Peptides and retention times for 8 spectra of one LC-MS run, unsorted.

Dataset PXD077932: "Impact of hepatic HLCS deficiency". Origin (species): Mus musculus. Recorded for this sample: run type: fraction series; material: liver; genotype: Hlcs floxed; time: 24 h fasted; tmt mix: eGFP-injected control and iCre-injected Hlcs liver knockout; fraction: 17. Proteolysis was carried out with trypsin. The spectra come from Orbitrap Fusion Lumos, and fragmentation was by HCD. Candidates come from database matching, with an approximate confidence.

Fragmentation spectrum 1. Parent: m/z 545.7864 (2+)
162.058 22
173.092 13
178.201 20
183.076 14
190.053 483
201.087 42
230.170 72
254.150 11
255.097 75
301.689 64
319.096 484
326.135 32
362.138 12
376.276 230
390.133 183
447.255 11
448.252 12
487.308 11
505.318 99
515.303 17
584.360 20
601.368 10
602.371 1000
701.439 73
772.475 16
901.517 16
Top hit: [Acetyl]-M[Oxidation]EAVPEK[TMT6plex] (confidence 0.99)
Assigned peaks:
376.28 y1+
505.32 y2+
602.37 y3+
701.44 y4+
772.48 y5+
901.52 y6+
190.05 b1+
319.10 b2+
390.13 b3+
487.31 y2-H2O+
584.36 y3-H2O+
255.10 b2-CH4SO+
326.14 b3-CH4SO+
162.06 a1+
362.14 a3+
173.09 int(EA-CO)
183.08 int(EA-H2O)
201.09 int(EA)
230.17 cleaved tag
Eluted at 34.1 min

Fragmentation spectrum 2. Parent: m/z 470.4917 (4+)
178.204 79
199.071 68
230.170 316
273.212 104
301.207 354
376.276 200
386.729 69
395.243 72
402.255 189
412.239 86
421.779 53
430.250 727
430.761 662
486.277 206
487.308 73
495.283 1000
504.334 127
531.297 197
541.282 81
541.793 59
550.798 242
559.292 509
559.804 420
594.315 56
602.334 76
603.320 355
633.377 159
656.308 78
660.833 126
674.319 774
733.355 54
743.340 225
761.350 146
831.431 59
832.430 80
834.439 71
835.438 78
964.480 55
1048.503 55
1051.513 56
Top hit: [TMT6plex]-AEEDSEEAREQK[TMT6plex] (confidence 0.99)
Assigned peaks:
376.28 y1+
504.33 y2+
633.38 y3+
395.24 y4++
430.76 y5++
495.28 y6++
559.80 y7++
603.32 y8++
660.83 y9++
301.21 b1+
430.25 b2+
559.29 b3+
674.32 b4+
761.35 b5+
487.31 y2-NH3+
386.73 y4-NH3++
486.28 y6-H2O++
550.80 y7-H2O++
594.32 y8-H2O++
412.24 b2-H2O+
541.28 b3-H2O+
656.31 b4-H2O+
743.34 b5-H2O+
273.21 a1+
402.26 a2+
531.30 a3+
733.36 a5+
230.17 cleaved tag
Eluted at 23.6 min

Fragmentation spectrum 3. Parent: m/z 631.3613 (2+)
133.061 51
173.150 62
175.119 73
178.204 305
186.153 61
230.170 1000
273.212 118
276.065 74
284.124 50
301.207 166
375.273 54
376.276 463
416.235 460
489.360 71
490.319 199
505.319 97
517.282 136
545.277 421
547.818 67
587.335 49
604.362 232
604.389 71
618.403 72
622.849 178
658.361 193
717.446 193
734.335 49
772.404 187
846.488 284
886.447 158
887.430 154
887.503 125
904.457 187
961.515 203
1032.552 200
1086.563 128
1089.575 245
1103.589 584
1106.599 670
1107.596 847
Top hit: [TMT6plex]-ADELNNK[TMT6plex] (confidence 0.99)
Assigned peaks:
376.28 y1+
490.32 y2+
604.36 y3+
717.45 y4+
846.49 y5+
961.52 y6+
301.21 b1+
416.24 b2+
545.28 b3+
658.36 b4+
772.40 b5+
886.45 b6+
587.34 y3-NH3+
273.21 a1+
517.28 a3+
622.85 precursor-NH3++
230.17 cleaved tag
Eluted at 33.6 min

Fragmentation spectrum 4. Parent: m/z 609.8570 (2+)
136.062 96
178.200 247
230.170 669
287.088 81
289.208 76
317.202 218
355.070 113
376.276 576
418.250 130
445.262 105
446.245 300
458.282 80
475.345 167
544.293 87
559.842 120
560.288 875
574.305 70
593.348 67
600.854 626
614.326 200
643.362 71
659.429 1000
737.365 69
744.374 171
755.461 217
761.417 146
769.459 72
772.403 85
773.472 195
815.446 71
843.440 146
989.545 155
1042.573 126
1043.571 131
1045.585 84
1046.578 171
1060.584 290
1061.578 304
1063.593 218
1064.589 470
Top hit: [TMT6plex]-SQDPSVK[TMT6plex] (confidence 0.99)
Assigned peaks:
376.28 y1+
475.35 y2+
659.43 y4+
317.20 b1+
445.26 b2+
560.29 b3+
744.37 b5+
843.44 b6+
289.21 a1+
815.45 a6+
600.85 precursor-H2O++
230.17 cleaved tag
Apparently also in the isolation window: [TMT6plex]-EQGVESPGAQPASSPR [z=3] - b3+ 544.29, y6+ 614.33, b4+ 643.36, b5+ 772.40
Eluted at 25.6 min

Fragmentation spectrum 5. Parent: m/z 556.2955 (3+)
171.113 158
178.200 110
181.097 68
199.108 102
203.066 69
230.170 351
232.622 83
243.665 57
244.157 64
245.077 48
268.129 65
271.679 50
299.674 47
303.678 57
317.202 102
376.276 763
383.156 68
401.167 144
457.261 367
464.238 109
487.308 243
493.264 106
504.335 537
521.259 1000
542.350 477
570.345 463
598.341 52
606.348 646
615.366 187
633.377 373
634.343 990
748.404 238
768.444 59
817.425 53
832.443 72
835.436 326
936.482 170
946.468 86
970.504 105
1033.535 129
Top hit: [TMT6plex]-SM[Oxidation]GLPTSDEQK[TMT6plex] (confidence 0.99)
Assigned peaks:
376.28 y1+
504.34 y2+
633.38 y3+
748.40 y4+
835.44 y5+
936.48 y6+
1033.54 y7+
317.20 b1+
464.24 b2+
521.26 b3+
634.34 b4+
832.44 b6+
487.31 y2-NH3+
244.16 y2-NH3++
615.37 y3-H2O+
817.43 y5-H2O+
457.26 b3-CH4SO+
570.35 b4-CH4SO+
768.44 b6-CH4SO+
970.50 b8-CH4SO+
493.26 a3+
606.35 a4+
171.11 int(GL)
181.10 int(PT-H2O)
199.11 int(PT)
203.07 int(SD)
245.08 int(DE)
401.17 int(PTSD)
230.17 cleaved tag
Eluted at 34.9 min

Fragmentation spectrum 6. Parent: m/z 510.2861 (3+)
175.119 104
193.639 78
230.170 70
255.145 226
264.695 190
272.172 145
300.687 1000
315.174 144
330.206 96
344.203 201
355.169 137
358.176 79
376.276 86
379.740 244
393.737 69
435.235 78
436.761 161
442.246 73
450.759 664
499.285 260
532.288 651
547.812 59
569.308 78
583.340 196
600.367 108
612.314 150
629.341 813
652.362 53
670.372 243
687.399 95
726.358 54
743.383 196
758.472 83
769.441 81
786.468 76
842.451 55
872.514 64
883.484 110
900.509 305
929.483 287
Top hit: [TMT6plex]-RVDSVNPPYPR (confidence 0.99)
Assigned peaks:
175.12 y1+
272.17 y2+
435.24 y3+
532.29 y4+
629.34 y5+
315.17 y5++
743.38 y6+
842.45 y7+
929.48 y8+
193.64 b1++
600.37 b3+
300.69 b3++
687.40 b4+
344.20 b4++
786.47 b5+
393.74 b5++
900.51 b6+
450.76 b6++
499.29 b7++
547.81 b8++
255.15 y2-NH3+
612.31 y5-NH3+
726.36 y6-NH3+
583.34 b3-NH3+
670.37 b4-NH3+
769.44 b5-NH3+
883.48 b6-NH3+
442.25 b6-NH3++
758.47 a5+
872.51 a6+
358.18 int(PPY)
230.17 cleaved tag
Eluted at 34.9 min

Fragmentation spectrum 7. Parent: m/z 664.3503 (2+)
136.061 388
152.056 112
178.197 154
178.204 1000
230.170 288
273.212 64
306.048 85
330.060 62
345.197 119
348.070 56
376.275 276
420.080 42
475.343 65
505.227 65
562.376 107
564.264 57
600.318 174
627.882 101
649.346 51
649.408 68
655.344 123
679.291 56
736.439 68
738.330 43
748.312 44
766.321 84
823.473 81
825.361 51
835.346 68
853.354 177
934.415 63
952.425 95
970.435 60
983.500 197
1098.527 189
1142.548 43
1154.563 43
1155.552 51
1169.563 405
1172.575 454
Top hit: [TMT6plex]-DC[Carbamidomethyl]SSSSVK[TMT6plex] (confidence 0.99)
Assigned peaks:
376.28 y1+
475.34 y2+
562.38 y3+
649.41 y4+
736.44 y5+
823.47 y6+
983.50 y7+
345.20 b1+
505.23 b2+
679.29 b4+
766.32 b5+
853.35 b6+
952.43 b7+
748.31 b5-H2O+
835.35 b6-H2O+
934.42 b7-H2O+
564.26 a3+
738.33 a5+
825.36 a6+
655.34 precursor-H2O++
230.17 cleaved tag
Eluted at 22.4 min

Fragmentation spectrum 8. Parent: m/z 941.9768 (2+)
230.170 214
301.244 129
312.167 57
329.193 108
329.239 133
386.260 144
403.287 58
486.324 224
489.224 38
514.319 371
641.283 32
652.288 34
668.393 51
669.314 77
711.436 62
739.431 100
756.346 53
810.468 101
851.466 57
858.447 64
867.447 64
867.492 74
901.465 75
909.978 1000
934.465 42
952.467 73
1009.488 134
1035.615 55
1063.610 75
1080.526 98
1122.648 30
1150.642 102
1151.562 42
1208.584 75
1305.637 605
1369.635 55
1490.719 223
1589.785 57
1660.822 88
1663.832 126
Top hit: [TMT6plex]-VGQPGAAGPVSPM[Oxidation]C[Carbamidomethyl]PGR (confidence 0.99)
Assigned peaks:
329.19 y3+
489.22 y4+
1369.64 y14+
329.24 b1+
386.26 b2+
514.32 b3+
668.39 b5+
739.43 b6+
810.47 b7+
867.49 b8+
1063.61 b10+
1150.64 b11+
312.17 y3-NH3+
669.31 y6-CH4SO+
756.35 y7-CH4SO+
952.47 y9-CH4SO+
1009.49 y10-CH4SO+
1080.53 y11-CH4SO+
1151.56 y12-CH4SO+
1208.58 y13-CH4SO+
1305.64 y14-CH4SO+
1490.72 y16-CH4SO+
301.24 a1+
486.32 a3+
711.44 a6+
1035.62 a10+
1122.65 a11+
909.98 precursor-CH4SO++
230.17 cleaved tag
Eluted at 35.7 min